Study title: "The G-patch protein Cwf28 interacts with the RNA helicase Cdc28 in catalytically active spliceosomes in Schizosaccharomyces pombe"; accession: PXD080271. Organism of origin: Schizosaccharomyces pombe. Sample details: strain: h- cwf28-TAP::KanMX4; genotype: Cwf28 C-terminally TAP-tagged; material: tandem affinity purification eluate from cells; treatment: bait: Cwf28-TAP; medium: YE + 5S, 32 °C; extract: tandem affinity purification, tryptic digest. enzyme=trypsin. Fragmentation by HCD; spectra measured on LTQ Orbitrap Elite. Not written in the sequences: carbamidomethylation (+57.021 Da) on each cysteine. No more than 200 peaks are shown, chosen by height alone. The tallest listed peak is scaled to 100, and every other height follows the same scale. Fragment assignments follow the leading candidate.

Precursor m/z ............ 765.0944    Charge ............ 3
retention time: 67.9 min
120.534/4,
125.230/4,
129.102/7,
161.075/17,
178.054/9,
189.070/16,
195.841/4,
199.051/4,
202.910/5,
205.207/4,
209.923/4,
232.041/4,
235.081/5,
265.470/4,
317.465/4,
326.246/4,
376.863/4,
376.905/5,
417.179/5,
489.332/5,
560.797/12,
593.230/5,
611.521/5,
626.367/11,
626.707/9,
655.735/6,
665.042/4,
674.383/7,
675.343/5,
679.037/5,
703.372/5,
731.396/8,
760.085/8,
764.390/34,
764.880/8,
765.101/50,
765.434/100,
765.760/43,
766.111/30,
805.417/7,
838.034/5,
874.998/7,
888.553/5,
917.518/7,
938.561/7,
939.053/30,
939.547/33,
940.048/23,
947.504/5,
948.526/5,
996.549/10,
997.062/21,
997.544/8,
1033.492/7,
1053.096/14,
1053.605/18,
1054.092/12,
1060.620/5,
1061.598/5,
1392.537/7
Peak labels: -
Shortlist: unassigned
Observed mass: 2292.261 Da